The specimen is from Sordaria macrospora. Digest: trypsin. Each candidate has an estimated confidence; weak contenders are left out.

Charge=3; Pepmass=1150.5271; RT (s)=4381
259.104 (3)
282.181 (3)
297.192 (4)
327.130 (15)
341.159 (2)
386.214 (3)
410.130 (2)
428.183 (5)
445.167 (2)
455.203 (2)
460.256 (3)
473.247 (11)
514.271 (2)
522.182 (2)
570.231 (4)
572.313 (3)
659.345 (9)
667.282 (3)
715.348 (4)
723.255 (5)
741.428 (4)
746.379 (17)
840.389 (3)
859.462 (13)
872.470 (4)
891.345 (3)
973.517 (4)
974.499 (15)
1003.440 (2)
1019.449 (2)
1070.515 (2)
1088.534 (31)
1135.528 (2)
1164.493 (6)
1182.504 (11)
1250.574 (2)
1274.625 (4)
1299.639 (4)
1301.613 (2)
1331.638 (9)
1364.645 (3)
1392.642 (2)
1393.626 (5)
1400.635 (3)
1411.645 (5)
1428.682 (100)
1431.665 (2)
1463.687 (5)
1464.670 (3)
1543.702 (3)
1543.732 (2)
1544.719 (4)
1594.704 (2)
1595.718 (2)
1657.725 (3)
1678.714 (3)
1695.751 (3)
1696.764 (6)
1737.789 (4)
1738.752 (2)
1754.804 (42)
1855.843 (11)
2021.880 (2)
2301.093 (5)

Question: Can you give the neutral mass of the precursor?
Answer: 3448.559 Da = 3 × (m/z − 1.00728).

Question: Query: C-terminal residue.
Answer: It is arginine (R).

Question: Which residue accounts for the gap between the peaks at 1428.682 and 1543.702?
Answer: The two peaks differ by 115.020; this matches aspartate (D), residue mass 115.027.

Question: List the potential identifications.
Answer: SNGADYDPAKYPLAMTPNDPGWNDLSSVSGGPR - secure

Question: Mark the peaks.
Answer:
1428.682,y14
1754.804,y17
1088.534,y11
746.379,y8
327.130,int. PND
974.499,y10
859.462,y9
1182.504,b11
1855.843,y18
473.247,y5
1331.638,y13
659.345,y7
1696.764,b16 isotope
1164.493,b11-H2O
723.255,b7
1463.687,b14
1411.645,y14-NH3
297.192,int. PAK
1274.625,y12
1737.789,y17-NH3
570.231,int. PGWND
1695.751,b16
282.181,int. PLA
259.104,b3
460.256,int. PAKY
386.214,y4
1678.714,b16-NH3
1543.702,y15
572.313,y6
1364.645,a13
891.345,b9
667.282,int. PNDPGW
2021.880,b19
1019.449,b10
1595.718,b15 isotope
1392.642,b13
514.271,int. PLAMT
1070.515,y11-H2O
455.203,int. PGWN
1594.704,b15
445.167,b5
341.159,int. PGW

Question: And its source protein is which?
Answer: Glycolipid 2-alpha-mannosyltransferase (SMACR_04663, A0A8S8ZQE2), residues 79 to 111.